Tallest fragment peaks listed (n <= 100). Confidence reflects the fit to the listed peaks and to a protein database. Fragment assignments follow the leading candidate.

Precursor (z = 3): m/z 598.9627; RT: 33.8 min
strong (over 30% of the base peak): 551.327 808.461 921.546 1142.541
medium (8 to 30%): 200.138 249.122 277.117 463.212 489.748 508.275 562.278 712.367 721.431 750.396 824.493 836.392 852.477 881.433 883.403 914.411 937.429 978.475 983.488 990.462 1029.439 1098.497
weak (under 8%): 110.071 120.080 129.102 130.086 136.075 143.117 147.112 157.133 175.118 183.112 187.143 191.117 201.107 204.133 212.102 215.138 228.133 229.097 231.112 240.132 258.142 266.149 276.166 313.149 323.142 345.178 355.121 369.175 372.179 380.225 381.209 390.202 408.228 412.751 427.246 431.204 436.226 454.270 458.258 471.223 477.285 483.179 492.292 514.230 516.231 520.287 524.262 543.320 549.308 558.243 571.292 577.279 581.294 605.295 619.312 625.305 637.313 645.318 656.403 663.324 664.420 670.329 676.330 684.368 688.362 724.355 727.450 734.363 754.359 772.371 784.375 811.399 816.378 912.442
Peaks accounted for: 147.112 [y1], 204.133 [y2], 463.212 [y5], 562.278 [y6], 663.324 [y7], 734.363 [y8], 1029.439 [y11], 784.375 [y16++], 228.133 [b2], 129.102 [y1-H2O], 130.086 [y1-NH3], 645.318 [y7-H2O], 200.138 [a2]
Top candidate: NLPNTIIDSAATVGSDGK with a sodium ion in place of a proton (+21.982 Da); the site is not settled
Confidence: 75%
Next best: anything else [25%]
Measured neutral mass: 1793.866 Da

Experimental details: organism=Polytomella sp. SAG 198.80. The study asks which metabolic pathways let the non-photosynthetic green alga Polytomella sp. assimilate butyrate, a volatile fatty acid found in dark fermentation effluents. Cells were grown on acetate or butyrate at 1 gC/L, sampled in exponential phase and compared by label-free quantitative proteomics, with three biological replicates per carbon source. Sample details: strain: SAG 198.80; material: cells; medium: HAP medium with acetate (1 gC/L); time: exponential growth phase. The protease used was trypsin. What were the spectra measured on? Q Exactive HF.